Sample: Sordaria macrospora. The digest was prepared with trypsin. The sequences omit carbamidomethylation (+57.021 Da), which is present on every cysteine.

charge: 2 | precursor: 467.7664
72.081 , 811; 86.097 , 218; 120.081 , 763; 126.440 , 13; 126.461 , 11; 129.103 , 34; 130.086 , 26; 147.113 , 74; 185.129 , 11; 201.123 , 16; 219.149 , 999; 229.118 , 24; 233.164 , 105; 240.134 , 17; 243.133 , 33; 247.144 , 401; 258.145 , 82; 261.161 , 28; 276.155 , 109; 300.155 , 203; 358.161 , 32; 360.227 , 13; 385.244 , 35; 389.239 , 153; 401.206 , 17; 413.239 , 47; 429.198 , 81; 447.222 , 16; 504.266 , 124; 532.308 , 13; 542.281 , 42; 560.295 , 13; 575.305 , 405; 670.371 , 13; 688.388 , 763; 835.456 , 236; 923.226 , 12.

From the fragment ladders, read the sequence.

Precursor neutral mass is 933.518 Da (m/z 467.7664, charge state 2+).

y series, read from the C-terminus, starting from water plus a proton (19.018):
y1 147.113: +128.095 = K
y2 276.155: +129.042 = E
y3 389.239: +113.084 = L/I
y4 504.266: +115.027 = D
y5 575.305: +71.039 = A
y6 688.388: +113.083 = L/I
y7 835.456: +147.068 = F
Gap between the last y ion and the whole peptide (MH+): 99.07 = V

Reading from the N-terminal end, the b series starts at a proton (1.007):
b2 247.144: +246.137 = maybe F + V; order not shown
b3 360.227: +113.083 = L/I

For the matched peptide, VFIADLEK, the calculated mass is 933.517 Da. Note that the steps do not separate L from I.

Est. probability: 99%
What each peak is: imm(V) at 72.081, imm(L/I) at 86.097, imm(F) at 120.081, y1-H2O at 129.103, y1-NH3 at 130.086, y1 at 147.113, internal-IA at 185.129, internal-DL-CO at 201.123, a2 at 219.149, internal-DL at 229.118, internal-FI-CO at 233.164, internal-LE at 243.133, b2 at 247.144, y2-H2O at 258.145, internal-FI at 261.161, y2 at 276.155, internal-IAD at 300.155, internal-DLE at 358.161, b3 at 360.227, y3 at 389.239, internal-IADL at 413.239, internal-ADLE at 429.198, internal-FIAD at 447.222, y4 at 504.266, y5 at 575.305, y6-H2O at 670.371, y6 at 688.388, y7 at 835.456